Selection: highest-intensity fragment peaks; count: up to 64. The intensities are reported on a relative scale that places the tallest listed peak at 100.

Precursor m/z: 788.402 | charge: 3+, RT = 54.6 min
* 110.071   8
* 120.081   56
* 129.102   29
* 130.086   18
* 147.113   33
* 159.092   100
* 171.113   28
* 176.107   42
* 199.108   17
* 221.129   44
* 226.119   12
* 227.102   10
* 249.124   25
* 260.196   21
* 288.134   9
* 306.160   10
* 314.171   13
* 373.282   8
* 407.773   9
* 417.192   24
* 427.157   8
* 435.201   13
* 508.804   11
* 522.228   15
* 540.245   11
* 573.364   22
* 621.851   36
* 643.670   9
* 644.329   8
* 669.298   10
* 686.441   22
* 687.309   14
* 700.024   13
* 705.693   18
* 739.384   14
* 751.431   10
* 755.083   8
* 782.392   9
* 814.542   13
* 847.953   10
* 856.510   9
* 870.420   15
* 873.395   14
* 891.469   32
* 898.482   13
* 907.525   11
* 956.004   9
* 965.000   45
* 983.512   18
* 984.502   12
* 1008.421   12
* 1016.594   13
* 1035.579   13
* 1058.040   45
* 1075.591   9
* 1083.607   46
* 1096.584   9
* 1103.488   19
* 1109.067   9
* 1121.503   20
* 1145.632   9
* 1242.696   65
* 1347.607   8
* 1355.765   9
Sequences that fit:
1) FTWFSDHSLPESDKIAEIIK	near certain, 99%
Calculated mass: 2362.1845 Da | Backbone bonds with an ion: 15 of 19 | Source protein: Testis-specific Y-encoded-like protein 1 (TSPYL1, Q9H0U9) | Protein positions: 378-397 | Protein's organism: Homo sapiens | Precursor neutral mass: 2362.184 Da | Stretches of unproven order: D6-S8, S12-D13, A16-E17
Ion assignments:
| m/z | ion |
|---|---|
| 110.071 | Imm-H |
| 120.081 | Imm-F |
| 129.102 | y1-H2O |
| 130.086 | y1-NH3 |
| 147.113 | y1 |
| 159.092 | Imm-W |
| 199.108 | int PE-CO |
| 221.129 | a2 |
| 227.102 | int PE |
| 249.124 | b2 |
| 260.196 | y2 |
| 288.134 | int TW |
| 314.171 | int IAE |
| 373.282 | y3 |
| 407.773 | y7 2+ |
| 417.192 | b3-H2O |
| 427.157 | int SDHS |
| 435.201 | b3 |
| 508.804 | y9 2+ |
| 573.364 | y5 |
| 621.851 | y11 2+ |
| 643.670 | y17 3+ |
| 669.298 | b5 |
| 686.441 | y6 |
| 705.693 | y18 3+ |
| 739.384 | y19 3+ |
| 782.392 | p-H2O 3+ |
| 814.542 | y7 |
| 847.953 | y15 2+ |
| 891.469 | y16 2+ |
| 956.004 | y17-H2O 2+ |
| 965.000 | y17 2+ |
| 1008.421 | b8 |
| 1016.594 | y9 |
| 1058.040 | y18 2+ |
| 1103.488 | b9-H2O |
| 1121.503 | b9 |
| 1145.632 | y10 |
| 1242.696 | y11 |
| 1347.607 | b11 |
| 1355.765 | y12 |

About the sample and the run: The sample under study is from Homo sapiens. MS2 fragmentation method: HCD.